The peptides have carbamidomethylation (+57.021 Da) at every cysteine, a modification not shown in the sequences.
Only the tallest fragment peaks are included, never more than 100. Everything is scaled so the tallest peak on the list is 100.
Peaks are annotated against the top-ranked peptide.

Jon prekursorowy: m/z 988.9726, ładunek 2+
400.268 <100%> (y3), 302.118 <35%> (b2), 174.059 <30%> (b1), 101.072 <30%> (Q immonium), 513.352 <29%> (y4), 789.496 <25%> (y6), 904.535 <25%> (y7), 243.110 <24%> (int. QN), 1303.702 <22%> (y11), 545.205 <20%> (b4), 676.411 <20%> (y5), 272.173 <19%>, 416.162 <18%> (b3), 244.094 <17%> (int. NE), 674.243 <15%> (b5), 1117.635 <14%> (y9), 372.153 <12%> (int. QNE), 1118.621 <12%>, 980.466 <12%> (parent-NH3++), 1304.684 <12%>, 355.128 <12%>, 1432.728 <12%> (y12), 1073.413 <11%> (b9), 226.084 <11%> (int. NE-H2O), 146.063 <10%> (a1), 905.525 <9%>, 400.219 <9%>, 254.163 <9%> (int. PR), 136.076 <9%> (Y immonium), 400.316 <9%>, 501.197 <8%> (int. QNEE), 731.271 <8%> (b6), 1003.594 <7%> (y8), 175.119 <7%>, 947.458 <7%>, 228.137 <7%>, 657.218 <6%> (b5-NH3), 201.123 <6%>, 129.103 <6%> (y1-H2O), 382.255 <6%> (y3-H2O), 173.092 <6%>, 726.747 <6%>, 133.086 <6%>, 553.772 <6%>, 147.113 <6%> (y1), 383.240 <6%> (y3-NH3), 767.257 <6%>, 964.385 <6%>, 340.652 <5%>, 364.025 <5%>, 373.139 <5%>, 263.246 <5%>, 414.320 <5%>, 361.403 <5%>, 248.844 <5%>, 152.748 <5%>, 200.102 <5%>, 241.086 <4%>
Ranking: {"[+42.0106]-MQNEEGENVDLYIPRK": "99%"}
Modified residues: acetylation on the N-terminus
Elemental formula: C84H133N23O30S
Calculated mass: 1975.9309 Da
Precursor error: -0.1 ppm
Bond coverage: 14 of 15
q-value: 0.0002
Precursor neutral mass: 1975.931 Da
Stretches of unproven order: P14-R15

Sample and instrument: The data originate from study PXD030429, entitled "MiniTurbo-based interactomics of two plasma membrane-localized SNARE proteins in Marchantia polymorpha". The origin of the sample is Marchantia polymorpha. Digest: trypsin. MS2 spectra: HCD, acquired on Q Exactive.